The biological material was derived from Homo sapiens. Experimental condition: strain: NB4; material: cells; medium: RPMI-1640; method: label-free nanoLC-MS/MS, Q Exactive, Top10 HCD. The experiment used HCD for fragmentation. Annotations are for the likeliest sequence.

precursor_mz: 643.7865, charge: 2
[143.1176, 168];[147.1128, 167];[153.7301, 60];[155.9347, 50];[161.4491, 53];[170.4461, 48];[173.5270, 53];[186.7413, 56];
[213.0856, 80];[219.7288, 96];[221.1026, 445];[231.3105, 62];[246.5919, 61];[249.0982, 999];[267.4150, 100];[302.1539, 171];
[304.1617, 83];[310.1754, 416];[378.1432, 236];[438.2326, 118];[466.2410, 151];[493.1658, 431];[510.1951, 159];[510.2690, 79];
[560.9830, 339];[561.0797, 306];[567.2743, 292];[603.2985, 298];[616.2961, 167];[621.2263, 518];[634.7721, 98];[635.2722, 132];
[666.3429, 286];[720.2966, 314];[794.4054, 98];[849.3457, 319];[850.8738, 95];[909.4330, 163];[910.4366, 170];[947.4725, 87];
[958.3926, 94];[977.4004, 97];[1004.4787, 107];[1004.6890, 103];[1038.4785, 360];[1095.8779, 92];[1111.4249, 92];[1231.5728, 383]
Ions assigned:
147.11	y(1)
221.10	a(2)
249.10	b(2)
310.18	y(2)
378.14	b(3)
438.23	y(3)
493.17	b(4)
510.20	internal HEDQ
567.27	y(4)
621.23	b(5)
634.77	parent-H2O^2+
635.27	parent-NH3^2+
666.34	y(5)
720.30	b(6)
794.41	y(6)
849.35	b(7)
909.43	y(7)
910.44	y(7) iso1
977.40	b(8)
1038.48	y(8)
Putative peptide: (pyro)-QHEDQVEQYK (confident)
PTMs: cyclisation to pyroglutamate on the N-terminus | Molecular formula: C55H79N15O21 | Calculated monoisotopic mass: 1285.5575 Da | Protein: Prelamin-A/C (LMNA, P02545) | Organism: Homo sapiens | Precursor neutral mass: 1285.558 Da